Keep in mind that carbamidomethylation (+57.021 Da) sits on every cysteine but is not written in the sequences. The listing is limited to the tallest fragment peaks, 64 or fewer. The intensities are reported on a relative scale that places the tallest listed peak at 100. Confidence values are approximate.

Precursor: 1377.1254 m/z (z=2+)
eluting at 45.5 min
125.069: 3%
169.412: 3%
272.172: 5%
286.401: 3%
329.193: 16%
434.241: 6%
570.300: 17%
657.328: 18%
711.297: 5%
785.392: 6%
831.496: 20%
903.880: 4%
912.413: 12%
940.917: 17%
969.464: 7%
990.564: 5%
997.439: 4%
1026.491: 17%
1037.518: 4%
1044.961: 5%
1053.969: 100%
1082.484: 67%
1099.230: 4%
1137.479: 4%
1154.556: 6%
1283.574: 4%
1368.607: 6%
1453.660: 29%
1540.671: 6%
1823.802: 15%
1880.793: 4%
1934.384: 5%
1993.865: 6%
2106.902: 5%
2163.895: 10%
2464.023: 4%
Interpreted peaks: {"272.172": "y2 +PR", "329.193": "y3 +G", "570.300": "y6 +GP[Oxidation]A", "657.328": "y7 +S", "785.392": "y9 +GA", "969.464": "y11 +PS", "1026.491": "y12 +G", "1154.556": "y13 +Q", "1283.574": "y14 +E", "1453.660": "y16 +P[Oxidation]G", "1540.671": "y17 +S", "1823.802": "y20 +P[Oxidation]P[Oxidation]G", "912.413": "y20^2", "1880.793": "y21 +G", "940.917": "y21^2", "1993.865": "y22 +P[Oxidation]", "997.439": "y22^2", "2106.902": "y23 +P[Oxidation]", "1053.969": "y23^2", "1082.484": "y24^2 +G", "903.880": "y20-NH3^2", "1044.961": "y23-H2O^2", "1137.479": "y25-H2O^2", "2464.023": "b28-H2O", "1368.607": "precursor-NH3^2"}
Peptide: GFSGLQGP[Oxidation]P[Oxidation]GP[Oxidation]P[Oxidation]GSP[Oxidation]GEQGPSGASGP[Oxidation]AGPR
Assignment confidence: 75%
Neutral mass: 2752.236 Da

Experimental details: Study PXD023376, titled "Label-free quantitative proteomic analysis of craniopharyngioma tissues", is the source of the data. The biological source of the sample is Homo sapiens. Sample conditions: material: tumor tissue; clinical group: adamantinomatous craniopharyngioma. The digestion used trypsin. Instrument: Q Exactive Plus; fragmentation: HCD.